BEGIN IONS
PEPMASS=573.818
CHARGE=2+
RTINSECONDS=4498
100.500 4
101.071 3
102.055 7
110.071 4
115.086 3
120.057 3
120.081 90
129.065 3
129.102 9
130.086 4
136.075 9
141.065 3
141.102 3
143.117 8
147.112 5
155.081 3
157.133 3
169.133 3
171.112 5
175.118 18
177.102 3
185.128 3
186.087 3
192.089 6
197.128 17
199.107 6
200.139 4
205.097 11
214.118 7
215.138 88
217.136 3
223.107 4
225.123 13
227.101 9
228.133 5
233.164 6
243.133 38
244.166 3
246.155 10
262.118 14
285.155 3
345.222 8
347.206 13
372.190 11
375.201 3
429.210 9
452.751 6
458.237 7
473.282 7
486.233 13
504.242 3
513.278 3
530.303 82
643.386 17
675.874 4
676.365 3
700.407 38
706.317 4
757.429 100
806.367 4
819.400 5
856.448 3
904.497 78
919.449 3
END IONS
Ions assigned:
mz,ion
175.118,y1+ +R
246.155,y2+ +A
345.222,y3+ +V
473.282,y4+ +Q
530.303,y5+ +G
643.386,y6+ +I
700.407,y7+ +G
757.429,y8+ +G
904.497,y9+ +F
452.751,y9++
243.133,b2+ +EL
504.242,b5+ +FGG
513.278,y5-NH3+
225.123,b2-H2O+
372.190,b3-H2O+
429.210,b4-H2O+
486.233,b5-H2O+
102.055,a1+
215.138,a2+
143.117,internal GI-CO
171.112,internal GI
177.102,internal FG-CO
186.087,internal GQ
200.139,internal QV-CO
205.097,internal FG
228.133,internal QV
262.118,internal FGG
285.155,internal GQV
375.201,internal LFGG
101.071,Q immonium
120.081,F immonium
Candidate peptides:
  ELFGGIGQVAR, probability 0.99
Elemental formula: C51H83N15O15; Monoisotopic mass: 1145.6193 Da; Backbone bonds with an ion: 9 of 10; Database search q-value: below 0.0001; Stretches of unproven order: E1-L2

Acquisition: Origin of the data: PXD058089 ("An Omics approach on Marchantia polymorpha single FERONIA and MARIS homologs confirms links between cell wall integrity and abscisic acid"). Sample: Marchantia polymorpha. Experimental condition: run type: fraction series; material: thallus with rhizoids; pooled conditions: Tak-1, Tak-2, Mpfer-1, Mpmri-1; extract: strong cation exchange fractionation; fraction: SCX fraction 8. The protease here was trypsin. The instrument was Q Exactive Plus, and the fragmentation method was HCD.